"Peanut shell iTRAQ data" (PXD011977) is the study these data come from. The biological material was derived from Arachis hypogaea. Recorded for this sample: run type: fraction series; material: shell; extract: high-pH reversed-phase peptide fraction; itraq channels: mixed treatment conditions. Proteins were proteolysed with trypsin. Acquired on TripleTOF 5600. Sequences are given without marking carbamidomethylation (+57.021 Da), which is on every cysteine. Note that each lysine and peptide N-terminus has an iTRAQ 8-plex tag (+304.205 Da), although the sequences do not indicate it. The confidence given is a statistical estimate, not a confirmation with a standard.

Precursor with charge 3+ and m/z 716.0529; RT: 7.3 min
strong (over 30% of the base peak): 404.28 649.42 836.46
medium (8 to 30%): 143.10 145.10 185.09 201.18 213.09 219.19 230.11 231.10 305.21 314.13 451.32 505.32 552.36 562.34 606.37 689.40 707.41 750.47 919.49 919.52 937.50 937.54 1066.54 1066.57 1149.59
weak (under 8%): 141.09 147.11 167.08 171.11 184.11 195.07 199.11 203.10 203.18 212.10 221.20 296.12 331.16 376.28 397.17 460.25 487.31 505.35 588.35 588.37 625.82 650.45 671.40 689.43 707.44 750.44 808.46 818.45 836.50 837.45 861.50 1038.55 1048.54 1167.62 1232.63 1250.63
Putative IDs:
1) VTTTETETTQTPTK - 0.99
PTMs: only the fixed ones
Calculated mass: 2145.1626 Da
Precursor mass error: -12.0 ppm
Bond coverage: 12 of 13
Source protein: Ferredoxin--NADP reductase, chloroplastic (Ahy_A01g003976, A0A445EUV7)
Species: Arachis hypogaea
Observed mass: 2145.137 Da
Stretches of unproven order: T9-Q10
Labelled peaks: 451.32: y1; 552.36: y2; 649.42: y3; 750.47: y4; 404.28: b1; 505.32: b2; 606.37: b3; 707.41: b4; 836.46: b5; 937.50: b6; 1066.54: b7; 1167.62: b8; 861.50: y5-17; 487.31: b2-18; 588.37: b3-18; 689.40: b4-18; 818.45: b5-18; 919.49: b6-18; 1048.54: b7-18; 1149.59: b8-18; 1250.63: b9-18; 376.28: a1; 808.46: a5; 1038.55: a7; 171.11: int TP-28; 185.09: int TT-18; 199.11: int TP; 203.10: int TT; 212.10: int TQ-18; 213.09: int TE-18; 230.11: int TQ; 231.10: int TE; 331.16: int TTQ; 305.21: intact tag